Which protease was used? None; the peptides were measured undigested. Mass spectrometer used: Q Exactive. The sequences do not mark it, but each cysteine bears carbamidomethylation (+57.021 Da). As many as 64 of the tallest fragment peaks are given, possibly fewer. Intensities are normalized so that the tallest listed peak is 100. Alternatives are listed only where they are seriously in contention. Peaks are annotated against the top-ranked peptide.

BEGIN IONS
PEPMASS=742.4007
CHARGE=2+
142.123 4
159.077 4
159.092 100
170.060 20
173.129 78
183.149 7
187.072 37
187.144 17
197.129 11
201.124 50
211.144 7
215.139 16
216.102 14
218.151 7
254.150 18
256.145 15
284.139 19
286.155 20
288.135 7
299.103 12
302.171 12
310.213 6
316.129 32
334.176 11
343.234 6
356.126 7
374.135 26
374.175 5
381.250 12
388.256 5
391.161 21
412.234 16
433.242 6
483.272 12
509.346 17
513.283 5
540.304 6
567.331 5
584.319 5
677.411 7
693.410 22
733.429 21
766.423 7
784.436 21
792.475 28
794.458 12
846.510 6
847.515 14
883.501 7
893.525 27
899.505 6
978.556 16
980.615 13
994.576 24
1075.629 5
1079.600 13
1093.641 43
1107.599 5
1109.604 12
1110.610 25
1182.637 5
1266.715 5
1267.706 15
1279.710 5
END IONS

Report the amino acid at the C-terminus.
It is glycine (G).

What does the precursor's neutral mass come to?
Result 1482.787 Da; calc: (m/z − 1.00728) × 2.

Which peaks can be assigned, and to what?
159.092 → imm. W
173.129 → a2
187.072 → y2-H2O
201.124 → b2
302.171 → b3
310.213 → internal PIV
381.250 → internal APIV
391.161 → y3
412.234 → internal PWK
483.272 → internal PWKA
513.283 → internal TPWK
693.410 → internal PWKAPI
766.423 → b7-H2O
784.436 → b7
899.505 → y8
994.576 → b9
1075.629 → b10-H2O
1093.641 → b10
1182.637 → y10
1279.710 → b11

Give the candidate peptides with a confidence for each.
TVTPWKAPIVWEG
Match confidence: 99%

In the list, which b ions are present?
b2, b3, b7, b9, b10 and b11.

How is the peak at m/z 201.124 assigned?
Assignment for m/z 201.124: b2, i.e. the first 2 residues (TV), charge 1+.